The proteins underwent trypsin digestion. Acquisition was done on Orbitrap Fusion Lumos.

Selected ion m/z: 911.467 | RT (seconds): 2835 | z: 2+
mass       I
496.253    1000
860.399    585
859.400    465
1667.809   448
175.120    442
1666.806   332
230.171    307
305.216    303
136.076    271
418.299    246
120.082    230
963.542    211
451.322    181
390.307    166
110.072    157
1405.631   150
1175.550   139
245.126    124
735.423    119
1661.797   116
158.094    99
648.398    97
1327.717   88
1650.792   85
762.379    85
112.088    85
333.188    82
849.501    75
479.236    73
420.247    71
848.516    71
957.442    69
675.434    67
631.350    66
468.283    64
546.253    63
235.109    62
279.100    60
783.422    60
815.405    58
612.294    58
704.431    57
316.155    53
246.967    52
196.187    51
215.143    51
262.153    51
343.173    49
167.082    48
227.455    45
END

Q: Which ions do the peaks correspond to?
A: 112.088 = imm R-NH3, 120.082 = imm F, 136.076 = imm Y, 158.094 = y1-NH3, 175.120 = y1, 235.109 = int YA, 245.126 = y2-NH3, 262.153 = y2, 279.100 = int DY, 305.216 = whole tag, 316.155 = int SLD, 333.188 = y3, 390.307 = a1, 418.299 = b1, 479.236 = y4-NH3, 496.253 = y4, 648.398 = b3, 735.423 = b4, 848.516 = b5, 859.400 = y7, 963.542 = b6

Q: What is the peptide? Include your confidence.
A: (tmtpro)-LTESLDFTDYASR, near certain, 99%

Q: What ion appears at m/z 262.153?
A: m/z 262.153 corresponds to y2, i.e. the last 2 residues (SR), charge 1+.